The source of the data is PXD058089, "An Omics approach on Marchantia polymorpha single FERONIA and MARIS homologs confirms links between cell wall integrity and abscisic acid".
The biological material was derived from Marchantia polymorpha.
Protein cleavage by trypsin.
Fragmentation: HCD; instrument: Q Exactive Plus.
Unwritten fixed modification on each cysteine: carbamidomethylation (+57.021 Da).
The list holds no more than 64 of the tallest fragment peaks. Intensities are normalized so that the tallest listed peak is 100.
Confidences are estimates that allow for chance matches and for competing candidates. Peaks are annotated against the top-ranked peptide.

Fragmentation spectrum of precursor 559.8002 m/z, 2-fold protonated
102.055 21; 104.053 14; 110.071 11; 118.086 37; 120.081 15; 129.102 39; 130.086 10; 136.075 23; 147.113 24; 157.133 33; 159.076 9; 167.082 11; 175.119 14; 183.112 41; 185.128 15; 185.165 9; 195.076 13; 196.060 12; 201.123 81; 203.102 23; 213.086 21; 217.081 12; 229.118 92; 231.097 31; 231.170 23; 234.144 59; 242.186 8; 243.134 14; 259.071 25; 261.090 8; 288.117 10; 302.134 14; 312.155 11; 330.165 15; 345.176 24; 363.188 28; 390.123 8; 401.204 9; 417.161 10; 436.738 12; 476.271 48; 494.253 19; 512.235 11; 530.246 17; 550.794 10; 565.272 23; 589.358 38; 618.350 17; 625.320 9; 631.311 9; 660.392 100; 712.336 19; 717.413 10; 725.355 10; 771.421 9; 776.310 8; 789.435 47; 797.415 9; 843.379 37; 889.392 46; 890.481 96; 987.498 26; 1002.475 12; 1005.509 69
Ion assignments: y1 +K (147.113), y2 +S (234.144), y3 +E (363.188), y4 +L (476.271), y5 +L (589.358), y6 +A (660.392), y7 +E (789.435), y8 +T (890.481), y9 +D (1005.509), b2 +LD (229.118), b3 +T (330.165), b5 +EA (530.246), y1-H2O (129.102), y1-NH3 (130.086), y3-H2O (345.176), y7-H2O (771.421), y8-H2O++ (436.738), y9-H2O (987.498), y9-H2O++ (494.253), b3-H2O (312.155), b5-H2O (512.235), b6-H2O (625.320), a2 (201.123), precursor-H2O++ (550.794), int. AL-CO (157.133), int. AL (185.128), int. TE-CO (203.102), int. TE-H2O (213.086), int. DT (217.081), int. TE (231.097), int. LE (243.134), int. TEA (302.134), int. DTEA (417.161), immonium E (102.055)
Hits:
1) LDTEALLESK, probability 0.99
Modifications: none; Intensity explained: 68%; Bond coverage: 9 of 9; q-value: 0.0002; Species: Marchantia polymorpha; Observed mass: 1117.586 Da